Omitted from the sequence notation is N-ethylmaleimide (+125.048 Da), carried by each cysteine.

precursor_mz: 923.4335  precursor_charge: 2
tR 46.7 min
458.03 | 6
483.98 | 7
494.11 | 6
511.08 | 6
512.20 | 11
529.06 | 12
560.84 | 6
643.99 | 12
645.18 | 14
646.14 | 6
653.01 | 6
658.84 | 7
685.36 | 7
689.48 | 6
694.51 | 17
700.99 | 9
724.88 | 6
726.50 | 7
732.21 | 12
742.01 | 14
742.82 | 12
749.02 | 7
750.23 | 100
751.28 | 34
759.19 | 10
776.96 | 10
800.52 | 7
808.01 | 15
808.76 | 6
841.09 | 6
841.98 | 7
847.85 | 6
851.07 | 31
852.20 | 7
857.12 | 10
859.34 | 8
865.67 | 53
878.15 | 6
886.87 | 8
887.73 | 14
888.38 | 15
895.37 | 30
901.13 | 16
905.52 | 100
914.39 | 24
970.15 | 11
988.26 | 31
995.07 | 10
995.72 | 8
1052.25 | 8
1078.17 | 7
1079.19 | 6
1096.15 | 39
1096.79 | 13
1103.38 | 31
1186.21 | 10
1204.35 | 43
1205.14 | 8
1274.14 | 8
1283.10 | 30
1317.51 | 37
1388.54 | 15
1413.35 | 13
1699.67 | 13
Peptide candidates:
* DNDLALTDHTPGYGSAAK (confidence 99%)
Modified residues: none
Formula: C78H120N22O30
Theoretical neutral mass: 1844.8541 Da
Mass error: -0.9 ppm
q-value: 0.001
Measured neutral mass: 1844.852 Da
Termini: one end was not made by the enzyme
Residues whose order the peaks leave open: N2-L4, G12-Y13, G14-A17
Fragment matches:
* 458.03 = b4
* 511.08 = b5-18
* 512.20 = b5-17
* 529.06 = b5
* 653.01 = y7
* 732.21 = y8-18
* 750.23 = y8
* 751.28 = y8 13C
* 841.09 = b8-17
* 851.07 = y9
* 852.20 = y9 13C
* 865.67 = y17^2
* 914.39 = precursor-18^2
* 988.26 = y10
* 995.07 = b9
* 1078.17 = b10-18
* 1096.15 = b10
* 1103.38 = y11
* 1204.35 = y12
* 1317.51 = y13
* 1388.54 = y14
* 1413.35 = b13
* 1699.67 = b17

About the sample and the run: Cleaved with trypsin. The mass spectrometer used was Orbitrap Fusion Lumos, with CID as the fragmentation method. MS2 resolution: low (0.5 m/z tolerance).